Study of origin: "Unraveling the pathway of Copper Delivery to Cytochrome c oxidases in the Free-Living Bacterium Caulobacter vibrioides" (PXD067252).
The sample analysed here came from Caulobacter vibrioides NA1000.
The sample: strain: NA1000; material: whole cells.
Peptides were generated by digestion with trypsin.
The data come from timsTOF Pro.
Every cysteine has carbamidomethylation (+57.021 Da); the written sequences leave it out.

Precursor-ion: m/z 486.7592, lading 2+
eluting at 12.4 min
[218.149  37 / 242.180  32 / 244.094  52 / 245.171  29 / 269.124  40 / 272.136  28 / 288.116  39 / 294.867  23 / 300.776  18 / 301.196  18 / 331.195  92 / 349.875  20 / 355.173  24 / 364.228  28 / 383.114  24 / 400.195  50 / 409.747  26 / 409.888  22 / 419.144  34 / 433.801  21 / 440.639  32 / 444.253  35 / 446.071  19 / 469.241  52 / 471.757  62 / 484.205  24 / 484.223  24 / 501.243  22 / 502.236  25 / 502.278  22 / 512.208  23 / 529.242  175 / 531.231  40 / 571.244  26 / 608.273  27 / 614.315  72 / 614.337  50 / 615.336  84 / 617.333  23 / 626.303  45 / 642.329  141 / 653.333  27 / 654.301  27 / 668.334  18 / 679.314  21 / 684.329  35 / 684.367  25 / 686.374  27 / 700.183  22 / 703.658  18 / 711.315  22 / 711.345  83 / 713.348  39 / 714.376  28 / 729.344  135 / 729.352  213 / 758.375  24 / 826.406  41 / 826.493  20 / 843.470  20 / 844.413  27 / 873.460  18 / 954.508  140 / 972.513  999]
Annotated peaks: 331.195 is y3, 272.136 is b2, 400.195 is b3, 529.242 is b4, 642.329 is b5, 729.352 is b6, 826.406 is b7, 684.367 is y6-17, 512.208 is b4-17, 711.345 is b6-18, 501.243 is a4, 972.513 is precursor
Peptide call: RDQELSPK (very high, 99%)
Modified residues: none; Formula: C40H69N13O15; Theoretical neutral mass: 971.5036 Da; Share of listed intensity explained: 51%; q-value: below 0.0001; Taxon: Caulobacter vibrioides; Neutral mass: 971.504 Da; Order not fixed by the main ion series: R1-D2